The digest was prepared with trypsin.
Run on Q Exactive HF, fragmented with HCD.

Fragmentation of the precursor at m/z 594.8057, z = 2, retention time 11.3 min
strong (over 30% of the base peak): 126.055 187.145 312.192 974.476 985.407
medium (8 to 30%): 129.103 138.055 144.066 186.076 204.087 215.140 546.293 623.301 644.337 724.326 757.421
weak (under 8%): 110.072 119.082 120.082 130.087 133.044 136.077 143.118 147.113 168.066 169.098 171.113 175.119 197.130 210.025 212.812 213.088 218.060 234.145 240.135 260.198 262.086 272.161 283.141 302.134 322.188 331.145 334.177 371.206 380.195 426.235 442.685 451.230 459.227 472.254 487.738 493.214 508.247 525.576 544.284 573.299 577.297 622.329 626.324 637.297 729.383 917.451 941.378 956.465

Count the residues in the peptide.
The peptide is 11 residues long.

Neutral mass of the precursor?
1187.597 Da, calculated as (m/z − 1.00728) × 2.

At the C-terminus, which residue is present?
K = lysine.

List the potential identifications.
TLGC(cam)LATTHSK (0.99)

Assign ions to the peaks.
m/z 147.113: y(1)
m/z 234.145: y(2)
m/z 371.206: y(3)
m/z 472.254: y(4)
m/z 573.299: y(5)
m/z 644.337: y(6)
m/z 757.421: y(7)
m/z 917.451: y(8)
m/z 459.227: y(8)++
m/z 974.476: y(9)
m/z 487.738: y(9)++
m/z 544.284: y(10)++
m/z 215.140: b(2)
m/z 272.161: b(3)
m/z 129.103: y(1)-H2O
m/z 130.087: y(1)-NH3
m/z 626.324: y(6)-H2O
m/z 956.465: y(9)-H2O
m/z 197.130: b(2)-H2O
m/z 187.145: a(2)
m/z 331.145: internal-LGC(cam)
m/z 110.072: Imm-H
m/z 133.044: Imm-C(cam)

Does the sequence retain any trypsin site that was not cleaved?
Missed sites: 0.

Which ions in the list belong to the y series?
y1, y2, y3, y4, y5, y6, y7, y8, y9 and y10.

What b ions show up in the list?
b2 and b3.

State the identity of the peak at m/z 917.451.
You are looking at y(8) at m/z 917.451, which corresponds to the last 8 residues (CLATTHSK), charge 1+.